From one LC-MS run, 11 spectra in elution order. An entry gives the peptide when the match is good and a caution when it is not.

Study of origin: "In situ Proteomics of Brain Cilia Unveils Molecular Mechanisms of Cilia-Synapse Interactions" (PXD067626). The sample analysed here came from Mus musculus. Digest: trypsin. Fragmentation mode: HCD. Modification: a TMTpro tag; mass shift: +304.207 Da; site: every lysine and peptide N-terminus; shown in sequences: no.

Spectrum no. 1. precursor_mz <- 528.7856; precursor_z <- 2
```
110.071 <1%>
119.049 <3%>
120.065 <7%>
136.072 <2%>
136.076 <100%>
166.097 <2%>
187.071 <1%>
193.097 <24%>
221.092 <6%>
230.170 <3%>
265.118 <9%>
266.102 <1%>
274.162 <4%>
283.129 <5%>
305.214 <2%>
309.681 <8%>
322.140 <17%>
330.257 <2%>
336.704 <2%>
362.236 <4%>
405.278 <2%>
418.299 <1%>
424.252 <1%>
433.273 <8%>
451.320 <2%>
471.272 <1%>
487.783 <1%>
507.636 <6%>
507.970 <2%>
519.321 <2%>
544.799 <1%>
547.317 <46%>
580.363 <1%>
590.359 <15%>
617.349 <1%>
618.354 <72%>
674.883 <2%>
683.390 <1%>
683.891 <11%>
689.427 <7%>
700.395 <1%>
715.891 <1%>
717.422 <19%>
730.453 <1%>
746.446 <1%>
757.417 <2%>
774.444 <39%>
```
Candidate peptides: {"GANAVGYT": "very high, 99%"}
Annotation: 136.076 (Y immonium), 618.354 (b4), 547.317 (b3), 774.444 (b6), 193.097 (int(GY-CO)), 717.422 (b5), 322.140 (y3-H2O), 590.359 (a4), 265.118 (y2-H2O), 433.273 (b2), 689.427 (a5), 120.065 (y1), 221.092 (int(GY)), 283.129 (y2), 362.236 (b1), 519.321 (a3), 305.214 (intact tag), 757.417 (b6-NH3), 405.278 (a2), 700.395 (b5-NH3), 746.446 (a6)

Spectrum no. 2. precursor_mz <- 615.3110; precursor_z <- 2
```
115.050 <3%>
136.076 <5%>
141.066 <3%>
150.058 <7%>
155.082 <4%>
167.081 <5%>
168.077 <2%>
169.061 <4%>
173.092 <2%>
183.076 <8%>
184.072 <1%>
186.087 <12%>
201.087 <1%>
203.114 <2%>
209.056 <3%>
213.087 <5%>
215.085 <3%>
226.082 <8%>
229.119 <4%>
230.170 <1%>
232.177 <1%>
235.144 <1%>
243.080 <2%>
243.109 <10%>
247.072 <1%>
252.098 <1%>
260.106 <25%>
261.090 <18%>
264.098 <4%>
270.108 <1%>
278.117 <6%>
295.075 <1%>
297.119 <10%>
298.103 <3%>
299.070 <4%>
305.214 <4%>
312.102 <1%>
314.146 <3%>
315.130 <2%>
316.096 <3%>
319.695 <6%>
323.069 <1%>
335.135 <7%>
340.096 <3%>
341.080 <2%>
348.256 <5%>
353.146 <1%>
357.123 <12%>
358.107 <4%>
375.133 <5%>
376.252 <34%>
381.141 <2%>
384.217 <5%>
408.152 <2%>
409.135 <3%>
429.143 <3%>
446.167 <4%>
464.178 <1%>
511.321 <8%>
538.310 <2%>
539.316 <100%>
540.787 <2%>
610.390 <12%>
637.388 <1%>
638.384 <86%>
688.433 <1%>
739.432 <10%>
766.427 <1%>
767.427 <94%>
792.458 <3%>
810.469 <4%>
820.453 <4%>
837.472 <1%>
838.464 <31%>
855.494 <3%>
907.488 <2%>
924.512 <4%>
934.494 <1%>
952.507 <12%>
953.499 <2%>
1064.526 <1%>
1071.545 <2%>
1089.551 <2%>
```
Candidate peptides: {"AYVEANQM": "very high, 99%"}
Annotation: 539.316 (b2), 767.427 (b4), 638.384 (b3), 376.252 (b1), 838.464 (b5), 260.106 (y2-H2O), 261.090 (y2-NH3), 952.507 (b6), 610.390 (a3), 186.087 (int(AN)), 739.432 (a4), 243.109 (int(NQ)), 297.119 (int(EAN-H2O)), 511.321 (a2), 183.076 (int(EA-H2O)), 150.058 (y1), 278.117 (y2), 348.256 (a1), 136.076 (Y immonium), 375.133 (y3-NH3), 446.167 (y4-NH3), 810.469 (a5), 924.512 (a6), 305.214 (intact tag), 229.119 (int(VE)), 820.453 (b5-H2O), 314.146 (int(ANQ)), 173.092 (int(EA-CO)), 315.130 (int(EAN)), 201.087 (int(EA)), 934.494 (b6-H2O)

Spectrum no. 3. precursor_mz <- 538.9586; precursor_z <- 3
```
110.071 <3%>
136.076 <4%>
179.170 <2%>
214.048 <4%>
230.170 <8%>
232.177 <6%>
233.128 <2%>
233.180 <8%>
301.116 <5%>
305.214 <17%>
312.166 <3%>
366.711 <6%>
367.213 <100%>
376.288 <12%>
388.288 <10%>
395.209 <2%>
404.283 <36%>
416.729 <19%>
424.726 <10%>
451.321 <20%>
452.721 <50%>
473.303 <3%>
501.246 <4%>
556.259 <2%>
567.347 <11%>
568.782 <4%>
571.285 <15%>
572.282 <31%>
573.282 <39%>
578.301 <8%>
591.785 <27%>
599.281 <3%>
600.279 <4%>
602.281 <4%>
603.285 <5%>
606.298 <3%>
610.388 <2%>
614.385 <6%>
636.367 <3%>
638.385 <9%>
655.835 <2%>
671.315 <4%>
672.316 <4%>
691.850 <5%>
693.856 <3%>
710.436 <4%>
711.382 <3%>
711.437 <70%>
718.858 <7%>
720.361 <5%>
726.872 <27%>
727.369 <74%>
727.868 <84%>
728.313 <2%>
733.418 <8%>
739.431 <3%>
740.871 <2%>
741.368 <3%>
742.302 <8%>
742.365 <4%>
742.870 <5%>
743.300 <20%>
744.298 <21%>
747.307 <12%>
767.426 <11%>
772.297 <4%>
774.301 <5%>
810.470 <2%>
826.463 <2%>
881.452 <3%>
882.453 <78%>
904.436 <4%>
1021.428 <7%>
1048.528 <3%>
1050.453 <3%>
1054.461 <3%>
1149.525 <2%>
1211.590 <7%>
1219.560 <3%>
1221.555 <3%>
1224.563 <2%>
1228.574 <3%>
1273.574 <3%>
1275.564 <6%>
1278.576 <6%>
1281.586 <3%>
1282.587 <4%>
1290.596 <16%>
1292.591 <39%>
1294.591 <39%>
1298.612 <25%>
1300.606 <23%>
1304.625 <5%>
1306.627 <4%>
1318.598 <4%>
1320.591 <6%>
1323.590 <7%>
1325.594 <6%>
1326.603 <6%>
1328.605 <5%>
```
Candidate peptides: {"VYAEDPYK and a sodium ion in place of a proton (+21.982 Da), position not fixed by the fragments": "high, 90%"}
Annotation: 711.437 (y3), 404.283 (b1), 451.321 (y1), 305.214 (intact tag), 376.288 (a1), 767.426 (b4), 567.347 (b2), 424.726 (y4++), 638.385 (b3), 1211.590 (y7), 614.385 (y2), 904.436 (b5), 136.076 (Y immonium), 739.431 (a4), 1048.528 (y6), 606.298 (y7++), 610.388 (a3)

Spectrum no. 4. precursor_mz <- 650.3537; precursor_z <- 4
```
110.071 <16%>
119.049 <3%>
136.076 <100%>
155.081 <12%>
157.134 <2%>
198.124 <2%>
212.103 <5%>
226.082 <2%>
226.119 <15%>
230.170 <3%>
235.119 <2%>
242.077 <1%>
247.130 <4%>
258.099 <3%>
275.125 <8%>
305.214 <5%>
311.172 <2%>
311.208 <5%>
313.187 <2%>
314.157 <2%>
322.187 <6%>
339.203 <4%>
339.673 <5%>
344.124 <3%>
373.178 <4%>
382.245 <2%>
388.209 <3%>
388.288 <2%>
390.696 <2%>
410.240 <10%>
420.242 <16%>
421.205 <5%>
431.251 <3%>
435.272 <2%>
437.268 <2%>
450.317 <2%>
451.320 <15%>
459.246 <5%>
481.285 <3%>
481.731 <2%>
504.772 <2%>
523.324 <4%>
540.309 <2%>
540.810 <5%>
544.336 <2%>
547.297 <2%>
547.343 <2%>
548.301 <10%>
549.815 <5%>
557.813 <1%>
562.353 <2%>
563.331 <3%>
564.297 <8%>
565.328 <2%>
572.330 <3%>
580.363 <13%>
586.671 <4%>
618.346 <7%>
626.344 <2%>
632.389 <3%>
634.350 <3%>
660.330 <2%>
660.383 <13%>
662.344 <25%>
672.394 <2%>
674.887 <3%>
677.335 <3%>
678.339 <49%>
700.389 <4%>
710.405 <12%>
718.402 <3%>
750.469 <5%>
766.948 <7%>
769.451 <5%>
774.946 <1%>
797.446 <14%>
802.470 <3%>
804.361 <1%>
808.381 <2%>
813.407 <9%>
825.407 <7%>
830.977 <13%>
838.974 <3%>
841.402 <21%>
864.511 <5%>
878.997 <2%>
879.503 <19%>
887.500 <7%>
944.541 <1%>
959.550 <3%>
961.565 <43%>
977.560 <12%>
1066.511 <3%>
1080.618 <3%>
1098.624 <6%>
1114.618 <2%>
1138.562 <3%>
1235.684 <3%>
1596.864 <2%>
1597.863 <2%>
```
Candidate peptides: unknown

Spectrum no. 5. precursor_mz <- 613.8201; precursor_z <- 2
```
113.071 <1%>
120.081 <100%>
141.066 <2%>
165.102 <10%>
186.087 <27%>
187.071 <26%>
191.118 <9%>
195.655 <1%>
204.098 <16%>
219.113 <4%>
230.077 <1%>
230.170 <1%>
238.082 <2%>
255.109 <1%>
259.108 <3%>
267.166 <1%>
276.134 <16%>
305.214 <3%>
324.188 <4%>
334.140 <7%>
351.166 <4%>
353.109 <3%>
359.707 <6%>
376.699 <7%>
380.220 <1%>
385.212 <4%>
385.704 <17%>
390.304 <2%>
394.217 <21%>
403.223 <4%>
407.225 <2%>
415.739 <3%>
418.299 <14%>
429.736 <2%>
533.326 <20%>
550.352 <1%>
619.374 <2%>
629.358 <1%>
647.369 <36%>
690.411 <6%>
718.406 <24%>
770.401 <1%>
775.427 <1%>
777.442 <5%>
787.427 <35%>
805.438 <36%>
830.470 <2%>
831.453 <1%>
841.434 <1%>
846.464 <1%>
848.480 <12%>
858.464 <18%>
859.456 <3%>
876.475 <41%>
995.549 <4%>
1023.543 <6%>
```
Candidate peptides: {"LDNASAFQG": "very high, 99%"}
Annotation: 120.081 (F immonium), 876.475 (b6), 805.438 (b5), 647.369 (b3), 787.427 (b5-H2O), 186.087 (y2-H2O), 187.071 (y2-NH3), 718.406 (b4), 533.326 (b2), 858.464 (b6-H2O), 276.134 (int(FQ)), 204.098 (y2), 418.299 (b1), 848.480 (a6), 191.118 (int(AF-CO)), 334.140 (y3-NH3), 1023.543 (b7), 690.411 (a4), 777.442 (a5), 351.166 (y3), 995.549 (a7), 219.113 (int(AF)), 859.456 (b6-NH3), 305.214 (intact tag), 390.304 (a1), 619.374 (a3), 230.077 (int(DN)), 629.358 (b3-H2O)

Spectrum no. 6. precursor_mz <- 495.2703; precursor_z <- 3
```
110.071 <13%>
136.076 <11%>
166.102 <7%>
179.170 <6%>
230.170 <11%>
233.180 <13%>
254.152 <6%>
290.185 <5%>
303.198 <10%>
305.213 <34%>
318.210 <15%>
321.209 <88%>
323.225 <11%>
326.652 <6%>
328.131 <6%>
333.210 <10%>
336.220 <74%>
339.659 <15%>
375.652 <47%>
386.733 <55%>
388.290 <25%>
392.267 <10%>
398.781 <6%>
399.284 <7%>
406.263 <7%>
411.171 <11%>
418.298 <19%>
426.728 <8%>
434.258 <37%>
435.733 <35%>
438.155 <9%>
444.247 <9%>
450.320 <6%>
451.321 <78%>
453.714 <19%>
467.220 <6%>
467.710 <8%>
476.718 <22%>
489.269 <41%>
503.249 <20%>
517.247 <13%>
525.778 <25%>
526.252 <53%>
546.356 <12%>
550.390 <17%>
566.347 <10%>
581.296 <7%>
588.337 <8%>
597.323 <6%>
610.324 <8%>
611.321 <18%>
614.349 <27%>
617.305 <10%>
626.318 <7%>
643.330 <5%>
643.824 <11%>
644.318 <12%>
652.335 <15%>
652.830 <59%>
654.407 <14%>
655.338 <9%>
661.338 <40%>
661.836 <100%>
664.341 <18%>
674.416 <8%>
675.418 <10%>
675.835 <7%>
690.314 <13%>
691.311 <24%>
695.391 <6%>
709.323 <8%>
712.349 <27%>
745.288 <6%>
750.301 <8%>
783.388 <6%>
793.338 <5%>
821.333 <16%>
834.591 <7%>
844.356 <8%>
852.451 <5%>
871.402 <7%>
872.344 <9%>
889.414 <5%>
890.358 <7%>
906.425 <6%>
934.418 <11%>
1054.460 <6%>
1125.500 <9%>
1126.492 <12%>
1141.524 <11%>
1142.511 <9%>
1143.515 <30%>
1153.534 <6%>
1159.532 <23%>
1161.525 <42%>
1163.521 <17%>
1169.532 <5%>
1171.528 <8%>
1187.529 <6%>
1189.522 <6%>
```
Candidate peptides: {"EYDALVK plus a calcium ion in place of two protons (+37.947 Da), site not determined": "high, 90%"}
Annotation: 451.321 (y1), 489.269 (precursor-H2O+++), 434.258 (b1), 435.733 (y5-NH3++), 305.213 (intact tag), 525.778 (y6++), 550.390 (y2), 821.333 (b4), 136.076 (Y immonium), 934.418 (b5), 444.247 (y5++), 750.301 (b3), 406.263 (a1), 906.425 (a5), 597.323 (b2), 793.338 (a4)

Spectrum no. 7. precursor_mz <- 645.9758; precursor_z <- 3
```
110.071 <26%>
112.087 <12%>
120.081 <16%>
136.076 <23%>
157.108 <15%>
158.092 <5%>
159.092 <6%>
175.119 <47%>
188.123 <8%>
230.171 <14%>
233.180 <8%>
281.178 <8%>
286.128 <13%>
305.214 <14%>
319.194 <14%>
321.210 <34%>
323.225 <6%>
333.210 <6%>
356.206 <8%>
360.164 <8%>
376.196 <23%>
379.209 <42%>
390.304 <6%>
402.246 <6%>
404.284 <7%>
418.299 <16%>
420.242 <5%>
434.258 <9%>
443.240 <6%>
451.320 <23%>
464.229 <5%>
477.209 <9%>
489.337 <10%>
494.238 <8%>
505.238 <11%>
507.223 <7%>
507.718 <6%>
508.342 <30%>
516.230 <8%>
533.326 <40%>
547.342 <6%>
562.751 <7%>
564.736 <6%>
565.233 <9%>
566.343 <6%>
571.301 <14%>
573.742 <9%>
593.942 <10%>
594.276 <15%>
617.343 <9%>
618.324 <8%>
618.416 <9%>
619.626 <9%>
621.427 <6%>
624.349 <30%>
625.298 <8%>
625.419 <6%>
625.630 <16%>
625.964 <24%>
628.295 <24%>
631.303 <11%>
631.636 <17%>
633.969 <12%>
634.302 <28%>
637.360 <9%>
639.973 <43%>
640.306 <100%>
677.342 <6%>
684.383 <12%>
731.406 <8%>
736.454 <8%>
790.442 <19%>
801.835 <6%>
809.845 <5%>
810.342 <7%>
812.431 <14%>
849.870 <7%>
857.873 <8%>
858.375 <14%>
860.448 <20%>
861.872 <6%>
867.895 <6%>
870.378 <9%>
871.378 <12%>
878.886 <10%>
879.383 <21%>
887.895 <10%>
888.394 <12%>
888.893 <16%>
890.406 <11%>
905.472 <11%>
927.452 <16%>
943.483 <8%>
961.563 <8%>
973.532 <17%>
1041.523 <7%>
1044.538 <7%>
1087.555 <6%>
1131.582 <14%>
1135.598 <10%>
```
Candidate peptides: {"IAWDDEETRDGFR and a sodium ion in place of a proton (+21.982 Da), position not fixed by the fragments": "high, 90%"}
Annotation: 640.306 (precursor-NH3+++), 175.119 (y1), 639.973 (precursor-H2O+++), 379.209 (y3), 376.196 (y6++), 790.442 (b4), 120.081 (F immonium), 927.452 (b5), 418.299 (b1), 157.108 (y1-H2O), 305.214 (intact tag), 112.087 (R-NH3 immonium), 505.238 (y8++), 489.337 (b2), 565.233 (y9-NH3++), 573.742 (y9++), 477.209 (y4-NH3), 494.238 (y4), 564.736 (y9-H2O++), 159.092 (W immonium), 390.304 (a1), 158.092 (y1-NH3)

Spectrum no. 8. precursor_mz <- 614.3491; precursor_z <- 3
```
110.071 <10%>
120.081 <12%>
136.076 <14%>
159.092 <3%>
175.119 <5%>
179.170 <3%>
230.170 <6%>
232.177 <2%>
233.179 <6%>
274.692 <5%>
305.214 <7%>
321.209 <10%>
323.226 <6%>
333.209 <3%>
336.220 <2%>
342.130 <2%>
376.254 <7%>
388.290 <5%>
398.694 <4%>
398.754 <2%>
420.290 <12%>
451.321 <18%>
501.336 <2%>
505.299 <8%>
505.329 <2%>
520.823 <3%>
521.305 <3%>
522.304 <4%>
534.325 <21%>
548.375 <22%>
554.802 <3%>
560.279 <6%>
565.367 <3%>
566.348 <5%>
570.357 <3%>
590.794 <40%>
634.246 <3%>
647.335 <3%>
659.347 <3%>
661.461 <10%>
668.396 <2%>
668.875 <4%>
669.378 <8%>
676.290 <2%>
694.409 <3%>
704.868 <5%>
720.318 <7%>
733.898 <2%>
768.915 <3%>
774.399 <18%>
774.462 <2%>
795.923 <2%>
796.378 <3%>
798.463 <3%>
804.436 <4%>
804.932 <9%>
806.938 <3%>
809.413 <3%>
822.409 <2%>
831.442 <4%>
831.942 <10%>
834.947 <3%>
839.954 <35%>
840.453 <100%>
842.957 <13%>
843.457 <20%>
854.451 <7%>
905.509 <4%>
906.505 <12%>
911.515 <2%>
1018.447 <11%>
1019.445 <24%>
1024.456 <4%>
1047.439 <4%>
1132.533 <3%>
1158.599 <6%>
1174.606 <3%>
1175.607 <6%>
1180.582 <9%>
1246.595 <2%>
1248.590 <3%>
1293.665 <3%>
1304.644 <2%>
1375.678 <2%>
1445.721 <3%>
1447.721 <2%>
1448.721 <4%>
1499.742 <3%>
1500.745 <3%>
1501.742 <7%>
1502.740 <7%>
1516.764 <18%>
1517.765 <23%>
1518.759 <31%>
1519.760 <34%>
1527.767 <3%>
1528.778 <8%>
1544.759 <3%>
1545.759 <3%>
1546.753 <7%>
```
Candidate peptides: {"AEGPDVAVDLPK with a sodium ion in place of a proton (+21.982 Da) (unlocalised)": "very low, 35%"}
Annotation: 548.375 (y2), 534.325 (a3), 451.321 (y1), 661.461 (y3), 1180.582 (b9), 505.299 (b2), 305.214 (intact tag), 376.254 (b1), 274.692 (y2++), 668.875 (y10++), 796.378 (b5), 1293.665 (b10)

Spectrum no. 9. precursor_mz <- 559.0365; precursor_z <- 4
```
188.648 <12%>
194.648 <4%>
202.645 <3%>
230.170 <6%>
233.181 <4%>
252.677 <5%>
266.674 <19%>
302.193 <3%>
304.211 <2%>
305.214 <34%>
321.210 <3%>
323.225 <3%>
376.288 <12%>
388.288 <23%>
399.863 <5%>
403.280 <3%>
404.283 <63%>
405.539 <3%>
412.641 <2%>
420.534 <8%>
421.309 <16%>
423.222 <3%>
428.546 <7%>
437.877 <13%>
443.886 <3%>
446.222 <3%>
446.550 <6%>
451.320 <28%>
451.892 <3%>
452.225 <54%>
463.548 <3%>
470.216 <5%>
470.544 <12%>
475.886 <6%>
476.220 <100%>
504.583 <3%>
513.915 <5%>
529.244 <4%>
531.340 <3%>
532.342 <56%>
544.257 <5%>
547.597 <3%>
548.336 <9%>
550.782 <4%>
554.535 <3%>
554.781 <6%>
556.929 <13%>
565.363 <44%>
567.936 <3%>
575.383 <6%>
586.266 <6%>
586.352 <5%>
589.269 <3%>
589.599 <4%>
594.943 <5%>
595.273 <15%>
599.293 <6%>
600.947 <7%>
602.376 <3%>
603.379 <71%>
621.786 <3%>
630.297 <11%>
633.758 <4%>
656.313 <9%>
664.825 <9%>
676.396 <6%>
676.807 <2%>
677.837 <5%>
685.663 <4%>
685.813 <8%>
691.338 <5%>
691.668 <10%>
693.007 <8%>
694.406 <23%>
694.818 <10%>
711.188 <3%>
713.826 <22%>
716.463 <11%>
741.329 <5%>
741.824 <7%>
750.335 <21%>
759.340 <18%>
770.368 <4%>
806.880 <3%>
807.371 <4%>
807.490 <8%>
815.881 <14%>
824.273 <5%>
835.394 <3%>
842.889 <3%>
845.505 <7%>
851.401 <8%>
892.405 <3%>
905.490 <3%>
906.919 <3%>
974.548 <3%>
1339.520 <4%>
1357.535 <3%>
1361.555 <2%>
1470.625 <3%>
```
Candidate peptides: unidentified

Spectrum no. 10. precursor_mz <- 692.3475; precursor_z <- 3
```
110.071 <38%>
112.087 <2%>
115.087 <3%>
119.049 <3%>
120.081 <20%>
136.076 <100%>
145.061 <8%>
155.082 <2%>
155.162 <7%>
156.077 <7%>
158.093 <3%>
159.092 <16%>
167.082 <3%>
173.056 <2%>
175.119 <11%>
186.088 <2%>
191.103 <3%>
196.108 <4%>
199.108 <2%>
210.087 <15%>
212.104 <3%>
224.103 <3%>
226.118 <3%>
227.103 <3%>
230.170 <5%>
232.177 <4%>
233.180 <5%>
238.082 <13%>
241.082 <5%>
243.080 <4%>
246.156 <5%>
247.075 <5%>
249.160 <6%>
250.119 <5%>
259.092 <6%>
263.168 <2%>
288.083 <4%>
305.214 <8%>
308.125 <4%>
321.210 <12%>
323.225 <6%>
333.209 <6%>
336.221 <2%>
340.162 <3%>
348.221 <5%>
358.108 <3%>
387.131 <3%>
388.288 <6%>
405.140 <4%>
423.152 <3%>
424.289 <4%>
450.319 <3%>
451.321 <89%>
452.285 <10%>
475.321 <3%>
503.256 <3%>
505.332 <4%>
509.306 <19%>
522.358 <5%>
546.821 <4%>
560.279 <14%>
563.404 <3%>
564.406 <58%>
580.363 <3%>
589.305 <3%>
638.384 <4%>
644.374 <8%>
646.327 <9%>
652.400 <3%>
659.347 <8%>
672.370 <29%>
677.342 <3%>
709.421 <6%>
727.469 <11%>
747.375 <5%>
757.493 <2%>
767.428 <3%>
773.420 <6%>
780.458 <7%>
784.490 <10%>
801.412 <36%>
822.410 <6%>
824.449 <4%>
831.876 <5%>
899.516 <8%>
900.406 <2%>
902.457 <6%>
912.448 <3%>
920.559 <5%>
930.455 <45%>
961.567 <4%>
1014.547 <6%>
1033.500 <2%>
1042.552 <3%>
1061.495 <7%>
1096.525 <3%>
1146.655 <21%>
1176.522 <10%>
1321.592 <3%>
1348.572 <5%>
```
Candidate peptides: {"FGYEEMDN[Deamidated]GYLK": "very high, 99%"}
Annotation: 136.076 (Y immonium), 451.321 (y1), 564.406 (y2), 930.455 (b5), 801.412 (b4), 672.370 (b3), 120.081 (F immonium), 509.306 (b2), 727.469 (y3), 1176.522 (b7), 452.285 (b1), 784.490 (y4), 644.374 (a3), 305.214 (intact tag), 899.516 (y5), 145.061 (int(N[Deamidated]G-CO)), 1061.495 (b6), 1014.547 (y6), 259.092 (int(EE)), 902.457 (a5), 773.420 (a4), 241.082 (int(EE-H2O)), 1348.572 (b9), 247.075 (int(MD)), 288.083 (int(DN[Deamidated]G)), 424.289 (a1), 912.448 (b5-H2O), 1033.500 (a6), 173.056 (int(N[Deamidated]G))

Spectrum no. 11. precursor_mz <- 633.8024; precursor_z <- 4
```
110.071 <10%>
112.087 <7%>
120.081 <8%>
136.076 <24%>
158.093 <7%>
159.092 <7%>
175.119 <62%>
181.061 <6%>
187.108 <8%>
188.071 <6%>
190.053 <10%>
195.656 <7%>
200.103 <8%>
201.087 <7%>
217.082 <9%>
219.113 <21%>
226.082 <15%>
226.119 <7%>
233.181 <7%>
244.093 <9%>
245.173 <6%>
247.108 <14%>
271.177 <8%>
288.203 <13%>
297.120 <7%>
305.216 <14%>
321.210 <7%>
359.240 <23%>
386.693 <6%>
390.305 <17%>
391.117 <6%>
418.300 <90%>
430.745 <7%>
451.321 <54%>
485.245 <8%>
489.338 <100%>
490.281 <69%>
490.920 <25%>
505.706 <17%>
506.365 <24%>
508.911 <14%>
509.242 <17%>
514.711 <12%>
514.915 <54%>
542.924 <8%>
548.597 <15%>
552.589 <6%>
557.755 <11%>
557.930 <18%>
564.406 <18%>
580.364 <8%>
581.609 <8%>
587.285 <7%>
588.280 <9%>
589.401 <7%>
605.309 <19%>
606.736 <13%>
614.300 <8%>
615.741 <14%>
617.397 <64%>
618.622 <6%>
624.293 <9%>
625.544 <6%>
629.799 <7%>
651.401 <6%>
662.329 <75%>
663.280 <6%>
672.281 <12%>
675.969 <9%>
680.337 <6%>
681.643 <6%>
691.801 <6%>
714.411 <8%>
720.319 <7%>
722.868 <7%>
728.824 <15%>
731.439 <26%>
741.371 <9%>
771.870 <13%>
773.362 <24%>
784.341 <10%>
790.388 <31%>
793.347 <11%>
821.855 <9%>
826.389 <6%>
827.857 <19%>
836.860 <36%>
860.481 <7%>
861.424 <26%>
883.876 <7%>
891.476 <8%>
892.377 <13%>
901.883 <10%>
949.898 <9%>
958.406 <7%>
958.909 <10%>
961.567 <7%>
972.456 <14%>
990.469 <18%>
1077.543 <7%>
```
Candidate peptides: {"IAQNESELISDEAQGDMALR plus a calcium ion in place of two protons (+37.947 Da), site not determined": "high, 90%"}
Annotation: 489.338 (b2), 418.300 (b1), 662.329 (y6), 490.281 (y4), 617.397 (b3), 175.119 (y1), 836.860 (y15++), 790.388 (y7), 731.439 (b4), 861.424 (y8), 773.362 (y7-NH3), 359.240 (y3), 605.309 (y5), 827.857 (y15-H2O++), 990.469 (y9), 390.305 (a1), 226.082 (int(NE-H2O)), 728.824 (y13++), 972.456 (y9-H2O), 615.741 (y11++), 305.216 (intact tag), 288.203 (y2), 892.377 (y16-H2O++), 606.736 (y11-H2O++), 672.281 (y12++), 793.347 (y14++), 958.909 (y17++ M+1), 784.341 (y14-H2O++), 217.082 (int(ES)), 949.898 (y17-NH3++), 244.093 (int(NE)), 588.280 (y5-NH3), 271.177 (y2-NH3), 200.103 (int(AQ)), 714.411 (b4-NH3), 158.093 (y1-NH3), 589.401 (a3), 720.319 (y13-NH3++), 860.481 (b5), 958.406 (y17++), 112.087 (R-NH3 immonium), 201.087 (int(EA)), 386.693 (y7-H2O++), 663.280 (y12-H2O++)